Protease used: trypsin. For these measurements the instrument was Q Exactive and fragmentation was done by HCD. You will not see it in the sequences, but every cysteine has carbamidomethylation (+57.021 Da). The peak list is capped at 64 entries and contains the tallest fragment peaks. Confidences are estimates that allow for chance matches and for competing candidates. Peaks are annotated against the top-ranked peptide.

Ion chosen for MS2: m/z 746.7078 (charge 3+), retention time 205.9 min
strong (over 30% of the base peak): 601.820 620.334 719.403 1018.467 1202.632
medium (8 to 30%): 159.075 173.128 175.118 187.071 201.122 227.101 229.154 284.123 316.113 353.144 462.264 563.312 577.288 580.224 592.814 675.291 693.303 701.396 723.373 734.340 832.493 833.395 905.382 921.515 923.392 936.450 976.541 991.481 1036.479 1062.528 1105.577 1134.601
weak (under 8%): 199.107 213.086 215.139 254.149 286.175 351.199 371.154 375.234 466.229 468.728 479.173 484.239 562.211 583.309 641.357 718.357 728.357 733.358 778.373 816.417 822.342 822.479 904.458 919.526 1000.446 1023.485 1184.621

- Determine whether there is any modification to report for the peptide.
  Yes, the peptide carries deamidation on N1.

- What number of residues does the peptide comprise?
  The peptide is 21 residues long.

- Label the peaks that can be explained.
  [(175.118, "y1 +R"), (375.234, "y3 +SL"), (462.264, "y4 +S"), (563.312, "y5 +T"), (620.334, "y6 +G"), (719.403, "y7 +V"), (832.493, "y8 +I"), (919.526, "y9 +S"), (976.541, "y10 +G"), (1105.577, "y11 +E"), (1202.632, "y12 +P"), (601.820, "y12^2"), (187.071, "b2 +N(deam)A"), (316.113, "b3 +E"), (479.173, "b4 +Y"), (580.224, "b5 +T"), (693.303, "b6 +L"), (822.342, "b7 +E"), (923.392, "b8 +T"), (1036.479, "b9 +L"), (701.396, "y7-H2O"), (351.199, "y7-H2O^2"), (1184.621, "y12-H2O"), (592.814, "y12-H2O^2"), (562.211, "b5-H2O"), (675.291, "b6-H2O"), (905.382, "b8-H2O"), (1018.467, "b9-H2O"), (159.075, "a2"), (173.128, "int(SI-CO)"), (199.107, "int(PE-CO)"), (201.122, "int(SI)"), (215.139, "int(TL)"), (227.101, "int(PE)"), (284.123, "int(PEG)"), (371.154, "int(PEGS)"), (484.239, "int(PEGSI)"), (583.309, "int(PEGSIV)")]

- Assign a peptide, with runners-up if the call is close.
  - N(deam)AEYTLETLPEGSIVGTSSLR (98%)

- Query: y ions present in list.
  y1, y3, y4, y5, y6, y7, y8, y9, y10, y11 and y12.

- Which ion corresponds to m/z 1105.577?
  m/z 1105.577 is y11: the last 11 residues (EGSIVGTSSLR), charge 1+.

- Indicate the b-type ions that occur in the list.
  b2, b3, b4, b5, b6, b7, b8 and b9.